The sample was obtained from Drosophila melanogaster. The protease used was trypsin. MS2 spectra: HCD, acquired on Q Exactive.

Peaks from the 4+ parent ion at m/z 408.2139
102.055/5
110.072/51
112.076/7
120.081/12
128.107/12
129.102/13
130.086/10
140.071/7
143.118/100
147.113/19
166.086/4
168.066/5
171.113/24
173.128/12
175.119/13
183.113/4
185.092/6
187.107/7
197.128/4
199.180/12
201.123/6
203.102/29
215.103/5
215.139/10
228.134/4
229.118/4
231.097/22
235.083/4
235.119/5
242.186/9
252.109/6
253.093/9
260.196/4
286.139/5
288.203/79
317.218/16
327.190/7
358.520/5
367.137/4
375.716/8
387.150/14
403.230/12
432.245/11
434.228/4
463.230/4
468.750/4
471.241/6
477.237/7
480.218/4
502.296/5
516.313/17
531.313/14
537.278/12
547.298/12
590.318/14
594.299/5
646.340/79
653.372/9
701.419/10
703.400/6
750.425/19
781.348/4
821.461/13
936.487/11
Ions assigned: {"y1+": 175.12, "y2+": 288.20, "y3+": 403.23, "y4+": 516.31, "y5+": 653.37, "y5++": 327.19, "y6+": 750.43, "y6++": 375.72, "y7+": 821.46, "y8+": 936.49, "y8++": 468.75, "y9++": 537.28, "y9+++": 358.52, "y10++": 594.30, "y11+++": 434.23, "b2+": 201.12, "b2-H2O+": 183.11, "a2+": 173.13, "NHD internal": 367.14, "PHLD internal": 463.23, "LNHD internal": 480.22, "imm(E)": 102.06, "imm(H)": 110.07}
Hits: {"VTELNHDAPHLDLR": 0.99}
Mods: none
Calculated monoisotopic mass: 1628.8271 Da
Precursor error: -0.4 ppm
Explained intensity: 36%
Bonds covered: 12 of 13
Protein: RE53401p (Dmel\CG1142, Q8STI6)
Protein's organism: Drosophila melanogaster
Measured neutral mass: 1628.826 Da
Residues the ladder does not order: V1-T2